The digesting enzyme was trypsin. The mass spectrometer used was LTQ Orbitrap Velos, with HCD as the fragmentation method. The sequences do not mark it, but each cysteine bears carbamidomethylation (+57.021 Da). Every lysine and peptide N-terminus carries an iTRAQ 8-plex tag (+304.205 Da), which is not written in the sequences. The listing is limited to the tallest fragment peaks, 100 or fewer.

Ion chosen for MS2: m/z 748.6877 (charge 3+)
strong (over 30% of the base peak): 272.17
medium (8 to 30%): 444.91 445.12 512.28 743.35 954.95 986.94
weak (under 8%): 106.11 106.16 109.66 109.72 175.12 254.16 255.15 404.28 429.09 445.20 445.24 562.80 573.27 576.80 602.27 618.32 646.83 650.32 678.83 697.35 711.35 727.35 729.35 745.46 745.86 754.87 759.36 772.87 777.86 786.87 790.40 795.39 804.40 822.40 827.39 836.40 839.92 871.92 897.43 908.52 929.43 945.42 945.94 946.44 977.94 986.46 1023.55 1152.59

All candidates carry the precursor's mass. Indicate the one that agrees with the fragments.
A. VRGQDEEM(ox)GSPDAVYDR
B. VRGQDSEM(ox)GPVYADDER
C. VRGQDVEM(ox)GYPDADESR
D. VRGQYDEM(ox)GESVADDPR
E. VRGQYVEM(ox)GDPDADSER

Final answer: D, VRGQYDEM(ox)GESVADDPR. Matches (b and y ions) = 4 for A, 3 for B, 5 for C, 20 for D and 4 for E.

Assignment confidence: very strong
Ions assigned: 272.17 (y2), 986.94 (b15++), 512.28 (b6++), 743.35 (b10++), 786.87 (b11++), 1023.55 (b6), 175.12 (y1), 777.86 (b11-H2O++), 576.80 (b7++), 727.35 (precursor-CH4SO+++), 827.39 (b12-H2O++), 929.43 (b14++), 650.32 (b8++), 255.15 (y2-NH3), 977.94 (b15-H2O++), 404.28 (b1), 836.40 (b12++), 1152.59 (b7), 573.27 (y5), 759.36 (y7), 254.16 (y2-H2O), 871.92 (b13++), 678.83 (b9++), 945.42 (y9), 908.52 (b5), 745.46 (b4)